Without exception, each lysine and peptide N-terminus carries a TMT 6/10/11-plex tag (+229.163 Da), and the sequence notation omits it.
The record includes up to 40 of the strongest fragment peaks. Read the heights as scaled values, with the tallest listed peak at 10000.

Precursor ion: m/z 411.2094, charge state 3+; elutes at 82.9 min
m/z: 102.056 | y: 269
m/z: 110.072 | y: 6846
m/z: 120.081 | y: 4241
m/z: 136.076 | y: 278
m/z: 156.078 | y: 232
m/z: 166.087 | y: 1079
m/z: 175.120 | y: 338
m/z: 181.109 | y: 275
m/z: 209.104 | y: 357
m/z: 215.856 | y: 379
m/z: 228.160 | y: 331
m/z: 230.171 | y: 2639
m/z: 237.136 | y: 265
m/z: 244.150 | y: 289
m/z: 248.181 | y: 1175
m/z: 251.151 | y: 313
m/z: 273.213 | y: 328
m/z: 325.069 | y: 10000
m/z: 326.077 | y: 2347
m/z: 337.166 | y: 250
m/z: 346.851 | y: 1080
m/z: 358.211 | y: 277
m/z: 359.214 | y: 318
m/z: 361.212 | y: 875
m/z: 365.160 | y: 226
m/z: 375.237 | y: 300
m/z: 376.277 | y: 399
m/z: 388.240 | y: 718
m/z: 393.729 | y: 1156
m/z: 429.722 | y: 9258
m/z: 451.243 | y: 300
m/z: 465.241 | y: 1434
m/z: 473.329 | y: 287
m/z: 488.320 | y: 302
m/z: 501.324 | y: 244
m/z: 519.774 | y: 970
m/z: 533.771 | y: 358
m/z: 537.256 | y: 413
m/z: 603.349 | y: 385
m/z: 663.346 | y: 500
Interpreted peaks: b5++ (429.722) | immonium H (110.072) | immonium F (120.081) | cleaved tag (230.171) | b6++ (465.241) | y1 (166.087) | b1 (361.212) | b7++ (533.771) | int AH (209.104) | int AH-CO (181.109) | immonium E (102.056)
Sequences that fit:
1. MPREDAHF: 90%
Mods: only the fixed ones
Formula: C51[13C]4H83N14[15N]O15S
Calculated monoisotopic mass: 1230.6018 Da
Precursor error: +3.7 ppm
Matched intensity: 53%
Bond coverage: 4 of 7
Protein match: Melanoma antigen recognized by T-cells 1 (MLANA, Q16655)
Location: 1-8
Organism: Homo sapiens
Neutral mass: 1230.606 Da
Cleavage: one end was not made by the enzyme
Residues whose order the peaks leave open: P2-D5

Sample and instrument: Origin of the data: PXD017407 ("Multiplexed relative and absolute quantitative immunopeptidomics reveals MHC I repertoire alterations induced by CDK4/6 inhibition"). This one is from Homo sapiens. The sample was digested using trypsin. Which instrument and fragmentation? Q Exactive HF and HCD.